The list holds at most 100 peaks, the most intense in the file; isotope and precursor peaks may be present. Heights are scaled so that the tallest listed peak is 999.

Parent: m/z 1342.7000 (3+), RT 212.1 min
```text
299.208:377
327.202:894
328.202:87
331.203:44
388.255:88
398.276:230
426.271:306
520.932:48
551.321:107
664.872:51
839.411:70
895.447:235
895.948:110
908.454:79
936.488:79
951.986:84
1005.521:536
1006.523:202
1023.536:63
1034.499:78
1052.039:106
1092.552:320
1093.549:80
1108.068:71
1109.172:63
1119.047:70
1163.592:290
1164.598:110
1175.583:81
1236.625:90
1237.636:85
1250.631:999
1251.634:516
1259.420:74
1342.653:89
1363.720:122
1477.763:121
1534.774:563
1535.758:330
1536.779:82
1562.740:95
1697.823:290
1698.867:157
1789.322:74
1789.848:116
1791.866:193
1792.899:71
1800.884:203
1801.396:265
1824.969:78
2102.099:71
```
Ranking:
1. AVGVVPQDAVLFHNTIYYNLLYGNISASPEEVYAVAK via the M+1 peak: 65%
2. AVGVVPQDAVLFHNTIYYN(deam)LLYGNISASPEEVYAVAK: 15%
3. anything else: 20%
A deamidated peptide is hard to tell from a heavier isotope of the unmodified one.
Protein: Iron-sulfur clusters transporter ABCB7, mitochondrial (ABCB7, O75027)
Position in protein: 547-583
Organism: Homo sapiens
Measured neutral mass: 4025.078 Da (M+1 peak)
Fragment matches (first sequence): 299.21 y3-H2O, 327.20 b4, 328.20 b4 M+1, 388.26 y4, 398.28 a5, 426.27 b5, 551.32 y5, 1005.52 y9, 1006.52 y9 M+1, 1092.55 y10, 1093.55 y10 M+1, 1108.07 b20^2+, 1163.59 y11, 1164.60 y11 M+1, 1250.63 y12, 1251.63 y12 M+1, 1363.72 y13, 1477.76 y14, 1534.77 y15, 1697.82 y16, 1791.87 y32-NH3^2+, 1792.90 y17-H2O, 1824.97 b17, 2102.10 b19

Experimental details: This one is from Homo sapiens. Sample details: material: cultured cells; medium: RPMI 1640 with 10% fetal calf serum. The proteins had been digested by trypsin. The data were collected using HCD fragmentation.